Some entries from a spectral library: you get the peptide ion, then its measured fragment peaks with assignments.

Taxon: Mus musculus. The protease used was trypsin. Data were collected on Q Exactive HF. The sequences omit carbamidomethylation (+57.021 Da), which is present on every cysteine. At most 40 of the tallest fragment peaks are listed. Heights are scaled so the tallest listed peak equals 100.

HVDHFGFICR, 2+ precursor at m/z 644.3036
102.055|27; 110.071|75 imm. H; 120.081|13 imm. F; 129.066|9; 129.102|29;
136.076|30; 147.113|23; 175.119|38 y1; 183.149|12; 185.092|11;
197.128|22; 209.139|84 a2; 214.645|39; 225.123|10; 237.134|58 b2;
241.081|28; 254.113|13; 259.092|37; 276.166|10; 334.150|11 b3-H2O;
347.204|9; 352.162|25 b3; 354.165|23; 413.238|13; 430.264|12;
476.246|14; 483.208|9; 514.769|13; 605.287|31; 652.323|28 y5;
734.330|52; 799.392|14 y6; 805.366|37; 917.433|24; 934.412|9;
936.448|56 y7; 1016.498|9; 1051.477|100 y8; 1103.533|11; 1150.538|14 y9
Probability correct: 0.99

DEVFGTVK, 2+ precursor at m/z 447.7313
102.055|5 imm. E; 110.071|3; 120.081|8 imm. F; 129.102|14 y1-H2O; 130.086|6 y1-NH3;
131.070|3; 136.075|3; 147.076|6; 147.113|13 y1; 149.023|10;
149.045|7; 151.041|3; 167.055|19; 168.055|3; 169.052|6;
171.138|3; 175.119|4; 181.060|6; 199.071|4; 217.081|21 a2;
223.063|8; 225.043|5; 227.039|3; 245.076|20 b2; 246.181|4 y2;
260.197|6; 342.018|3; 343.015|6; 344.995|4; 359.028|22;
360.207|7; 361.025|100; 387.202|3; 404.249|5 y4; 431.086|5;
521.307|3; 551.318|18 y5; 622.353|5; 650.386|13 y6; 719.406|4
Probability correct: 0.99

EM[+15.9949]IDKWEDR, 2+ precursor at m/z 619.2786
102.055|14 a1; 110.072|13; 120.081|17; 129.102|73; 136.076|12;
147.113|12; 167.082|13; 175.119|88 y1; 185.092|12; 195.076|19;
196.060|21; 201.123|14 int ID-CO; 213.086|24 b2-CH4SO; 214.087|15; 226.119|25;
229.118|16 int ID; 244.130|21 int DK; 244.165|19; 246.156|10; 259.075|37 b2-H2O;
277.085|34 b2; 290.145|46 y2; 367.185|17 y5++; 419.187|32 y3; 481.242|15 y7++;
522.757|10 y8-CH4SO++; 523.262|10 y8-CH4SO++ isotope; 531.289|9; 554.759|15 y8++; 578.274|100;
587.281|56 prec-CH4SO++; 601.277|13; 605.268|73 y4; 610.272|58 prec-H2O++; 733.363|45 y5;
781.423|9; 845.424|10; 848.390|48 y6; 880.411|11; 961.468|42 y7
Probability correct: 0.99

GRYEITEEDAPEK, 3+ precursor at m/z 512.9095
102.055|19 imm. E; 120.081|55; 129.102|24 y1-H2O; 136.076|11 imm. Y; 147.113|11 y1;
175.119|12; 199.180|72; 207.112|7; 214.019|9; 214.032|6;
227.102|11; 227.175|43; 231.097|7; 249.123|16; 249.637|15;
285.156|12; 296.166|4; 298.212|4; 373.208|32 y3; 398.949|16;
417.213|20; 444.245|13 y4; 445.222|6; 498.265|34; 506.235|39 b4;
559.270|12 y5; 569.303|100; 619.318|22 b5; 621.800|9; 630.806|8;
670.303|8 y6-H2O; 682.386|10; 688.312|18 y6; 702.354|9 b6-H2O; 720.366|8 b6;
761.336|15; 817.356|13 y7; 849.409|9 b7; 889.437|7; 918.397|7 y8
Probability correct: 0.99